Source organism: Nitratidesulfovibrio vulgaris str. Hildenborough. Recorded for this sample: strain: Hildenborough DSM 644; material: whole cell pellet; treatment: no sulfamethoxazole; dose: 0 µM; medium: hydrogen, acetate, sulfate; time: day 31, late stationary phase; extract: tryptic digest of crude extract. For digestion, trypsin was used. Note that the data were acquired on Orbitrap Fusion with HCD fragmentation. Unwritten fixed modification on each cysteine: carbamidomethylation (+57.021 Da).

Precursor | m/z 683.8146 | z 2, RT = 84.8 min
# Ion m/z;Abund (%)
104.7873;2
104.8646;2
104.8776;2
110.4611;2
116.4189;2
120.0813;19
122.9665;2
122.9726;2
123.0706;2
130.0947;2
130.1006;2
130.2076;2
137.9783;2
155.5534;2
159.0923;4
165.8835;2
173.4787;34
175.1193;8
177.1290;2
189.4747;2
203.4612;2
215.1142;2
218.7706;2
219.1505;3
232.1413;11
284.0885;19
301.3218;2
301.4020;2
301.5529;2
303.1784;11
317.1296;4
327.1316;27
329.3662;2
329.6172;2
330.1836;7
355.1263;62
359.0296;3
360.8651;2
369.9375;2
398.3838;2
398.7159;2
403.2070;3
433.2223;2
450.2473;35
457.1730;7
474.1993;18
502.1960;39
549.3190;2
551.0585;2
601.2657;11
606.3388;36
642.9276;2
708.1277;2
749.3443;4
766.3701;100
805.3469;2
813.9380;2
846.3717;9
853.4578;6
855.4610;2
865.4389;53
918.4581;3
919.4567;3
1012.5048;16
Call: (pyro)-QGDAFVCGVFAGR
Match probability: 0.99
Elemental formula: C60H87N17O18S | Monoisotopic mass: 1365.6136 Da | Error: +0.8 ppm | Matched intensity: 76% | Bonds covered: 10 of 12 | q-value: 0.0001 | Protein match: Translation initiation factor IF-2 (infB, Q72ER1) | Position in protein: 782-794 | Species: Nitratidesulfovibrio vulgaris | Observed mass: 1365.615 Da
Peak identities: 120.0813 (F immonium); 175.1193 (y1); 215.1142 (y2-NH3); 232.1413 (y2); 284.0885 (b3); 303.1784 (y3); 317.1296 (int. VCG); 327.1316 (a4); 355.1263 (b4); 433.2223 (y8++); 450.2473 (y4); 474.1993 (a5); 502.1960 (b5); 549.3190 (y5); 601.2657 (b6); 606.3388 (y6); 749.3443 (y7-NH3); 766.3701 (y7); 865.4389 (y8); 1012.5048 (y9)